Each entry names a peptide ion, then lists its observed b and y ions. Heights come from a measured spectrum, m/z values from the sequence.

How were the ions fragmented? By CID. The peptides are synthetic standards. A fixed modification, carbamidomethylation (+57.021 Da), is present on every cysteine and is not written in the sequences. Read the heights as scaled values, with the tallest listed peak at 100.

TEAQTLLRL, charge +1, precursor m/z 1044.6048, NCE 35
302.135 1 b3
401.287 2 y3
430.193 1 b4
514.371 3 y4
531.241 2 b5
615.419 2 y5
644.325 3 b6
743.477 2 y6
757.409 2 b7
814.515 100 y7
913.510 22 b8
943.557 2 y8

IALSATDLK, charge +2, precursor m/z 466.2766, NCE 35
147.113 1 y1
185.128 32 b2
260.197 10 y2
274.158 1 y5^2
298.213 10 b3
374.216 14 y7^2
375.224 2 y3
385.245 5 b4
409.735 1 y8^2
456.282 4 b5
476.271 6 y4
547.309 12 y5
557.329 1 b6
634.341 40 y6
672.356 10 b7
747.425 100 y7
785.440 2 b8
818.462 13 y8

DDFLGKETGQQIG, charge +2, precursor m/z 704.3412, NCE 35
231.061 1 b2
317.182 3 y3
378.130 10 b3
403.190 1 b7^2
445.241 2 y4
453.714 1 b8^2
459.238 1 y9^2
482.225 1 b9^2
491.214 9 b4
502.262 5 y5
515.780 2 y10^2
546.254 3 b10^2
548.235 3 b5
589.314 5 y11^2
603.310 4 y6
610.283 35 b11^2
646.828 2 y12^2
666.825 100 b12^2
676.330 10 b6
732.352 3 y7
805.373 6 b7
860.447 3 y8
906.420 14 b8
917.469 20 y9
963.442 3 b9
1030.553 4 y10
1091.500 12 b10
1177.621 1 y11
1219.559 12 b11
1292.648 1 y12
1332.643 1 b12

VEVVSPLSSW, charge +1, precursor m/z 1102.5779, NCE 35
328.187 1 b3
379.161 3 y3
427.255 1 b4
492.245 1 y4
514.287 3 b5
589.298 100 y5
611.340 2 b6
676.330 59 y6
724.424 20 b7
775.398 15 y7
811.456 20 b8
874.467 11 y8
898.488 39 b9
1003.509 1 y9